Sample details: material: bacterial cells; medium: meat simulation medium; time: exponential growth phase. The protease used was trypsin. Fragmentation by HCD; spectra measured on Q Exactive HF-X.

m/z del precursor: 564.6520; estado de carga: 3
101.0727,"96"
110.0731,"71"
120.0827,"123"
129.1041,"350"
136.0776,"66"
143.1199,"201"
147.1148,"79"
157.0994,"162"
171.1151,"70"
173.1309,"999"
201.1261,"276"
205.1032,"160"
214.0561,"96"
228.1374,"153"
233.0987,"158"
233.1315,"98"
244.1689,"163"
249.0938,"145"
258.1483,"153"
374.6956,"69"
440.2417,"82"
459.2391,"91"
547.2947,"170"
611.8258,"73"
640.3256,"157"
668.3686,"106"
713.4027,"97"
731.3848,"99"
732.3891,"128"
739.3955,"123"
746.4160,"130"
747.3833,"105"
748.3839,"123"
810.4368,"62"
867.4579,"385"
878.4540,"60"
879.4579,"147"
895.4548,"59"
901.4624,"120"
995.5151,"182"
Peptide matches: {"TVGVLNLQGAVAEHQR": "99%"}
Mods: none
Formula: C72H122N24O23
Calculated monoisotopic mass: 1690.9115 Da
Cleavages seen: 10 of 15
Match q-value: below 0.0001
Observed mass: 1690.934 Da
Stretches of unproven order: T1-V2, N6-L7, A12-E13, H14-R16
Fragment annotation: 440.2417 y3, 640.3256 y5, 739.3955 y6, 810.4368 y7, 867.4579 y8, 995.5151 y9, 611.8258 y11++, 668.3686 y12++, 746.4160 y14++, 201.1261 b2, 258.1483 b3, 173.1309 a2, 129.1041 int VG-CO, 143.1199 int AV-CO, 157.0994 int VG, 171.1151 int AV, 228.1374 int LN, 101.0727 imm(Q), 110.0731 imm(H)